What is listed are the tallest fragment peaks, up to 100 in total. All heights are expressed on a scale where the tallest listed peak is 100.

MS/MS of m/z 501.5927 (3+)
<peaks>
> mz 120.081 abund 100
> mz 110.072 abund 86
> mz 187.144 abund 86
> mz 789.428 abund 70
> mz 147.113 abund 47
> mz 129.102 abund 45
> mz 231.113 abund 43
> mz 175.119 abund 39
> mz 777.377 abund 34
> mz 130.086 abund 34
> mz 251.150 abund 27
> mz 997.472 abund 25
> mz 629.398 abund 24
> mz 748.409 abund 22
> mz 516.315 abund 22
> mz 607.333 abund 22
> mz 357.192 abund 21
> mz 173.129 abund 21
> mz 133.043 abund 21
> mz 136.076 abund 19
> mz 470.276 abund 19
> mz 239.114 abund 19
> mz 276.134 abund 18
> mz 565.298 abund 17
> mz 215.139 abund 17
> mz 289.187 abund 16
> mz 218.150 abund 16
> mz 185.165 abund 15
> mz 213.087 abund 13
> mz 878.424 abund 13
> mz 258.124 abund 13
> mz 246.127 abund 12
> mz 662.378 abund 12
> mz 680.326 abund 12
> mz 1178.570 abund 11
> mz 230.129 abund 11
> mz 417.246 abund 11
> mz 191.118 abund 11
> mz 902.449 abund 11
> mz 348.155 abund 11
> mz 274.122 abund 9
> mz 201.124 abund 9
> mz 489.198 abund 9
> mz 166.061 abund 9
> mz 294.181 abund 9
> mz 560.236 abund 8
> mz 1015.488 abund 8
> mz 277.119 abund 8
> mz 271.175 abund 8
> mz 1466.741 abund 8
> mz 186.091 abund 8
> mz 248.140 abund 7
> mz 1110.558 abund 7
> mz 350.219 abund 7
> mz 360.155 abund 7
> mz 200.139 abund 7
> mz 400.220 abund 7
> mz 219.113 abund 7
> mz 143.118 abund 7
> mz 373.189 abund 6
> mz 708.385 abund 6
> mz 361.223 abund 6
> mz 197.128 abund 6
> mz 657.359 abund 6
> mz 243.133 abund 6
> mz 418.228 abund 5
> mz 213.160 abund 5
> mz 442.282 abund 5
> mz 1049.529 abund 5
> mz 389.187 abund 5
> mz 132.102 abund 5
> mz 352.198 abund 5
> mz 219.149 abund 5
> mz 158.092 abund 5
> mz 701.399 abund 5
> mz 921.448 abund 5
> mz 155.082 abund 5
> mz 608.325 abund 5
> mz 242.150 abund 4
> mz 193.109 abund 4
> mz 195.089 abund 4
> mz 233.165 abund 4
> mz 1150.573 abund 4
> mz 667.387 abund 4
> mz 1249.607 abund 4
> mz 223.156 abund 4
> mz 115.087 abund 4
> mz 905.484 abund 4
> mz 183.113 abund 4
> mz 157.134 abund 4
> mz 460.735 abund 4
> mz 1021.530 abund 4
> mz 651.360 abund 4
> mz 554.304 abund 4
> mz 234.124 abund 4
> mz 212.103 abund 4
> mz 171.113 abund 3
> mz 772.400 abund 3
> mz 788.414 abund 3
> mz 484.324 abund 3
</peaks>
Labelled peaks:
- 110.072: imm H
- 120.081: imm F
- 129.102: y_1-H2O
- 130.086: y_1-NH3
- 147.113: y_1
- 200.139: y_2-H2O
- 201.124: y_2-NH3
- 218.150: y_2
- 248.140: a_2
- 258.124: b_2-H2O
- 271.175: y_3-H2O
- 276.134: b_2
- 289.187: y_3
- 348.155: int(FEA)
- 350.219: int(VIH)
- 352.198: int(IHT)
- 357.192: b_3-H2O
- 360.155: int(PDF)
- 400.220: y_4-H2O
- 418.228: y_4
- 460.735: b_8-H2O²⁺
- 470.276: b_4-H2O
- 489.198: int(PDFE)
- 560.236: int(PDFEA)
- 565.298: y_5
- 607.333: b_5-H2O
- 608.325: b_5-NH3
- 680.326: y_6
- 708.385: b_6-H2O
- 777.377: y_7
- 878.424: y_8
- 921.448: b_8-NH3
- 997.472: y_9-H2O
- 1015.488: y_9
- 1110.558: y_10-H2O
Putative peptide: QFVIHTPDFEAAK 0.99
Mods: none
Chemical formula: C70H103N17O20
Calculated monoisotopic mass: 1501.7565 Da
Matched intensity: 47%

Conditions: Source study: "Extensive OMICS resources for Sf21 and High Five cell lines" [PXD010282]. Species in the dataset: Spodoptera frugiperda and Trichoplusia ni. Recorded for this sample: strain: Sf21; material: cells; extract: tryptic peptides, high pH reversed-phase prefractionated; method: MaxQuant Andromeda peak list, HCD FTMS. Proteolytic enzyme: trypsin. Charge deconvolution was applied to those fragments whose charge was readable.